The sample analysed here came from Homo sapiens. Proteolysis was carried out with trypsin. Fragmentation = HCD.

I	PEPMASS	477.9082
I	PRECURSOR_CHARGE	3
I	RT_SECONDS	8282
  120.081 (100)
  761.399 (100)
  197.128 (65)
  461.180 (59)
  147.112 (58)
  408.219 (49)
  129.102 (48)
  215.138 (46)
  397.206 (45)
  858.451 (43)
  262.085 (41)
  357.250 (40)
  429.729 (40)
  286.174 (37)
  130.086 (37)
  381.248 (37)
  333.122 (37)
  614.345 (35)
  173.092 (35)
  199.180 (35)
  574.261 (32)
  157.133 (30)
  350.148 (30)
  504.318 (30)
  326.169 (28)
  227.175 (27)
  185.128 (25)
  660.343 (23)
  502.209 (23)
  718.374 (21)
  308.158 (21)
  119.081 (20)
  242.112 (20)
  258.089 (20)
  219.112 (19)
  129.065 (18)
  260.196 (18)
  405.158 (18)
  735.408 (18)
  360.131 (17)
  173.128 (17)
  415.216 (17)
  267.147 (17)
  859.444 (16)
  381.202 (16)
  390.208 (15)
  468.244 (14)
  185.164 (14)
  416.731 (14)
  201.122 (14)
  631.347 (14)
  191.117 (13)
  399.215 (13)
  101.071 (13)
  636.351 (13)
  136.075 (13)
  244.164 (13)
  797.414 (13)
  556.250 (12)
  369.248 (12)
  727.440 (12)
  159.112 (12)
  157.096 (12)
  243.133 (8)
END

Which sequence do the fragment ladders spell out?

The 3+ precursor at m/z 477.9082 corresponds to a neutral mass of 1430.703 Da.

The y-ion series, read from the C-terminus, with a start of 19.018 (water plus a proton):
y1 147.112: +128.094 = K
y2 260.196: +113.084 = L/I
y3 357.250: +97.054 = P
y4 504.318: +147.068 = F
y6 761.399: +257.081 = a gap, perhaps C(+57.02) + P
y7 858.451: +97.052 = P
Between the last y ion and the whole peptide (MH+): 573.26 = a gap of unknown composition

b series | from N-terminus | start H+ (1.007):
b2 262.085: +261.078 = a gap, perhaps C(+57.02) + T, or M(+15.99) + N
b3 333.122: +71.037 = A
b4 461.180: +128.058 = Q
b5 574.261: +113.081 = L/I

Sequence with mass gaps: <gap 261.078>AQLP<gap 257.081>FPLK. L stands for leucine or isoleucine, which have the same mass.

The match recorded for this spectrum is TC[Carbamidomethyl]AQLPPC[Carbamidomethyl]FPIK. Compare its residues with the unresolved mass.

- TC[Carbamidomethyl]: calculated 261.078, observed 261.078
- PC[Carbamidomethyl]: calculated 257.083, observed 257.081
The peptide's calculated mass is 1430.705 Da.

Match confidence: confident, 99%
Peak labels: imm F at 120.081; y6 at 761.399; b4 at 461.180; y1 at 147.112; y1-H2O at 129.102; y7 at 858.451; b2 at 262.085; y3 at 357.250; y7++ at 429.729; y1-NH3 at 130.086; b3 at 333.122; b5 at 574.261; y4 at 504.318; internal PPC[Carbamidomethyl]F at 502.209; y2 at 260.196; internal PC[Carbamidomethyl]F at 405.158; internal C[Carbamidomethyl]AQ at 360.131; y6++ at 381.202; imm Q at 101.071; b5-H2O at 556.250